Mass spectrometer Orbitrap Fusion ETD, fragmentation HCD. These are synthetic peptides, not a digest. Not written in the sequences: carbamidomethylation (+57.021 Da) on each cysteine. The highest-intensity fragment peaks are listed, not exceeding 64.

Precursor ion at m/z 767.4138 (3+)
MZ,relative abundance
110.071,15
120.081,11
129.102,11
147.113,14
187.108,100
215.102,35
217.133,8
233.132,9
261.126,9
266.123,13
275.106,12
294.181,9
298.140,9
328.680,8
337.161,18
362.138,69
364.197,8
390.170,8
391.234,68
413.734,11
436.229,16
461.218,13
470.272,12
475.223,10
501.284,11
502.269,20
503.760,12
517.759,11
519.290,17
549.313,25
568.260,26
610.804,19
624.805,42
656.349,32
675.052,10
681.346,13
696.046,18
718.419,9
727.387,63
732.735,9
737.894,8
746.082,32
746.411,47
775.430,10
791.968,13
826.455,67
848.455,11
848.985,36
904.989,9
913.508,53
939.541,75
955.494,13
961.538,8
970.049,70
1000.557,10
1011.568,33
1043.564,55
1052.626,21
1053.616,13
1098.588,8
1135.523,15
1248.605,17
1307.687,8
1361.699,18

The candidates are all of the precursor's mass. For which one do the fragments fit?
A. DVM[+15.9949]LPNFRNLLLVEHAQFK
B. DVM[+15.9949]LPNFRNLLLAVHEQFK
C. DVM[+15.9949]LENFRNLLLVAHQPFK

DVM[+15.9949]LENFRNLLLVAHQPFK, choice C. A count of matched b and y ions gives 9 for A, 9 for B and 29 for C.

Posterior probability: 99%
Assignments: 110.071 [H immonium] | 120.081 [F immonium] | 129.102 [y1-H2O+] | 147.113 [y1+] | 187.108 [a2+] | 215.102 [b2+] | 233.132 [int M[+15.9949]L-CO] | 261.126 [int M[+15.9949]L] | 266.123 [int HQ] | 294.181 [y2+] | 298.140 [b3-CH4SO+] | 328.680 [y5++] | 337.161 [int AHQ] | 362.138 [b3+] | 364.197 [y6++] | 390.170 [int M[+15.9949]LE] | 391.234 [y3+] | 413.734 [y7++] | 436.229 [int VAHQ] | 470.272 [y8++] | 475.223 [b4+] | 501.284 [y4-H2O+] | 502.269 [y4-NH3+] | 519.290 [y4+] | 568.260 [b9++] | 624.805 [b10++] | 656.349 [y5+] | 681.346 [b11++] | 696.046 [y17+++] | 727.387 [y6+] | 737.894 [b12++] | 746.082 [parent-CH4SO+++] | 746.411 [parent-CH4SO+++ iso1] | 791.968 [y13++] | 826.455 [y7+] | 848.985 [y14++] | 904.989 [y15-NH3++] | 913.508 [y15++] | 939.541 [y8+] | 955.494 [b16++] | 961.538 [y16-NH3++] | 970.049 [y16++] | 1011.568 [y17-CH4SO++] | 1043.564 [y17++] | 1052.626 [y9+] | 1053.616 [y9+ iso1] | 1135.523 [b9+] | 1248.605 [b10+] | 1361.699 [b11+]